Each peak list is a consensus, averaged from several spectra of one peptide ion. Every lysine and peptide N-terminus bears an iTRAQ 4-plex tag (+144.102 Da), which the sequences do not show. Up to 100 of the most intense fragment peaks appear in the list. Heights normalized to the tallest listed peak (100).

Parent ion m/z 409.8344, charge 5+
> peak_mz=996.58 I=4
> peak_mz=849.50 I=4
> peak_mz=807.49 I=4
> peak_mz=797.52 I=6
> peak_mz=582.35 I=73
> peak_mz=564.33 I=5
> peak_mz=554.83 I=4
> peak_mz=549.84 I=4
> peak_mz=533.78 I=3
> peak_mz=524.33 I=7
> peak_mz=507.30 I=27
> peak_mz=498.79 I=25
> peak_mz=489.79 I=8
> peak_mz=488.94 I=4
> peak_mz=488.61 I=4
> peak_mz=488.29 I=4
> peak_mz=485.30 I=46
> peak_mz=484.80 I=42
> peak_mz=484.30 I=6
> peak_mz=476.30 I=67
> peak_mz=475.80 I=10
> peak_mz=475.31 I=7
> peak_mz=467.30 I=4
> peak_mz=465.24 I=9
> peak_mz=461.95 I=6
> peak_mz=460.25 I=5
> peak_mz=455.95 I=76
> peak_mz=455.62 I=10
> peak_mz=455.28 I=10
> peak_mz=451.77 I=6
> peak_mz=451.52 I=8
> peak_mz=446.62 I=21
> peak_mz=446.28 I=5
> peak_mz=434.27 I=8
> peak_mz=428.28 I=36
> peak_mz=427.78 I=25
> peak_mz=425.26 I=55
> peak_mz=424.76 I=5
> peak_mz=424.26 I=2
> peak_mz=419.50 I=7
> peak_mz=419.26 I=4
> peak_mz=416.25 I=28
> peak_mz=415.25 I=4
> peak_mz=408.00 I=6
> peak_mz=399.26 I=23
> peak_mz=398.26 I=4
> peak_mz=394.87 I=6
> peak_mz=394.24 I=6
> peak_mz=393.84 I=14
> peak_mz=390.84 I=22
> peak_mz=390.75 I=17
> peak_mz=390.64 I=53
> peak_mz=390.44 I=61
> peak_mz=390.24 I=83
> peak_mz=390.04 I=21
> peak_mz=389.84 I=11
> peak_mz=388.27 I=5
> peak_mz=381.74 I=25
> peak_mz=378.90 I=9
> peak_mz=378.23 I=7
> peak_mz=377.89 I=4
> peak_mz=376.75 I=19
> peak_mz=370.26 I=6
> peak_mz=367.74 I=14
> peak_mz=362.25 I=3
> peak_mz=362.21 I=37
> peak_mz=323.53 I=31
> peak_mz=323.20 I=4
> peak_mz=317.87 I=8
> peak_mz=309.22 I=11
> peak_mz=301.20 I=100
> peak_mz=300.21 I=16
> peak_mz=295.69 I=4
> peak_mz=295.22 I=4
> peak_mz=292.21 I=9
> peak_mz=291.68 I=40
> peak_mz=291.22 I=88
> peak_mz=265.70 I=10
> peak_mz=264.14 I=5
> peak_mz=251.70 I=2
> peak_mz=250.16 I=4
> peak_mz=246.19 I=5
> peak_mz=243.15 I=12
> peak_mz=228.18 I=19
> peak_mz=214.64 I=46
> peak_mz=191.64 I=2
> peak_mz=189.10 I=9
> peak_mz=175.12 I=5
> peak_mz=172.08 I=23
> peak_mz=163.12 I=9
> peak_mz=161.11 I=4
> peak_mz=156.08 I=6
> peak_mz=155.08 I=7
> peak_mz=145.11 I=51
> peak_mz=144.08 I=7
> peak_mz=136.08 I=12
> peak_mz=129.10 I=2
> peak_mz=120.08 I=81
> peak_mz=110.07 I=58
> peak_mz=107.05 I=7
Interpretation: IKS[Phospho]YSFPKPGHK
Confidence in the match: moderate, 75%
Alternative assignments: IKSYS[Phospho]FPKPGHK [very low, 25%]
The site of the modification is ambiguous.
From protein: Tyrosine-protein kinase SYK (Syk, P48025)
Organism: Mus musculus
Fragment assignments, taking the likeliest candidate:
y1: 291.22
y2: 428.28
y2++: 214.64
y3: 485.30
y3++: 243.15
y4: 582.35
y4++: 291.68
y5++: 427.78
y6++: 476.30
y6+++: 317.87
y7++: 549.84
b2++: 265.70
b8+++: 488.61
y4-H2O: 564.33
b3-H3PO4++: 300.21
b4-H3PO4++: 381.74
b5-H3PO4: 849.50
b5-H3PO4++: 425.26
b5-H2O++: 465.24
b6-H3PO4: 996.58
b6-H3PO4++: 498.79
p-H3PO4^5: 390.24
int(PG): 155.08
int(PK): 370.26
int(PKPG): 524.33
imm H: 110.07
imm F: 120.08
imm Y: 136.08
tag ion: 145.11
y1 M+1: 292.21
p-H3PO4^5 M+1: 390.44
p-H3PO4^5 M+2: 390.64
p-H3PO4^5 M+3: 390.84
b8+++ M+1: 488.94

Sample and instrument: The sample analysed here came from Mus musculus. Method used for fragmentation: HCD.